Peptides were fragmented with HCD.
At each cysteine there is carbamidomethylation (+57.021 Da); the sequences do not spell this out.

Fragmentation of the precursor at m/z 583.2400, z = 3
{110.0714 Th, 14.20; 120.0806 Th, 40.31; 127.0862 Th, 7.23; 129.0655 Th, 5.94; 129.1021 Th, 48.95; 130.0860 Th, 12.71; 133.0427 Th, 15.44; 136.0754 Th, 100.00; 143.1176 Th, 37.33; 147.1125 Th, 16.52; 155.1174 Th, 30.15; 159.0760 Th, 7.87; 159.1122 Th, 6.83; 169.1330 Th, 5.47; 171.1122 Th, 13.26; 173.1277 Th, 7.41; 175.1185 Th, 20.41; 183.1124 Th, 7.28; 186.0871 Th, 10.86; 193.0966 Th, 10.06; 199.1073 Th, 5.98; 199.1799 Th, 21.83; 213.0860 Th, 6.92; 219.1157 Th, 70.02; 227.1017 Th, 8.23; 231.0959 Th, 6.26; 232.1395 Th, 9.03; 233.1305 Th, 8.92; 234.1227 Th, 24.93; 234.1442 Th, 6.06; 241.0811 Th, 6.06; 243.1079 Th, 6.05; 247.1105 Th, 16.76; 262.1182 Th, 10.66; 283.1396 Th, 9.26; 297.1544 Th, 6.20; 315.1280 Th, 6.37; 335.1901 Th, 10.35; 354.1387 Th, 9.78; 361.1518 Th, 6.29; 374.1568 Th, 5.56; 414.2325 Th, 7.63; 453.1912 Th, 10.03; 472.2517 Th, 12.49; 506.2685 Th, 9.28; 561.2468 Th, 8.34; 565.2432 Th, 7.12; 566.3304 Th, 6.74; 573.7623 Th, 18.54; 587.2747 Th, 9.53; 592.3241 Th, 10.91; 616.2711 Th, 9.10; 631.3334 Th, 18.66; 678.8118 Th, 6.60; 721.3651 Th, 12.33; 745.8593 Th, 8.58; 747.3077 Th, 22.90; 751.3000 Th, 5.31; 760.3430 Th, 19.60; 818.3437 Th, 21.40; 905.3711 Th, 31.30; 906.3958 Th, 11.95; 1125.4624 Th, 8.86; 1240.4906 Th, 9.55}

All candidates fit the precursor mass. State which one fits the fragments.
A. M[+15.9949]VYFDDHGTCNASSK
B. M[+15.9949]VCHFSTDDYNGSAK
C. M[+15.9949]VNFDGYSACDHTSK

C, i.e. M[+15.9949]VNFDGYSACDHTSK.

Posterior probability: 99%
Explained peaks: 147.1125 y1, 234.1442 y2, 335.1901 y3, 472.2517 y4, 587.2747 y5, 747.3077 y6, 374.1568 y6^2, 818.3437 y7, 905.3711 y8, 453.1912 y8^2, 1125.4624 y10, 1240.4906 y11, 751.3000 y13^2, 247.1105 b2, 361.1518 b3, 129.1021 y1-H2O, 130.0860 y1-NH3, 183.1124 b2-CH4SO, 297.1544 b3-CH4SO, 616.2711 b6-CH4SO, 219.1157 a2, 159.0760 SA internal, 234.1227 NF-CO internal, 262.1182 NF internal, 354.1387 DHT internal, 110.0714 imm(H), 120.0806 imm(F), 133.0427 imm(C(cam)), 136.0754 imm(Y)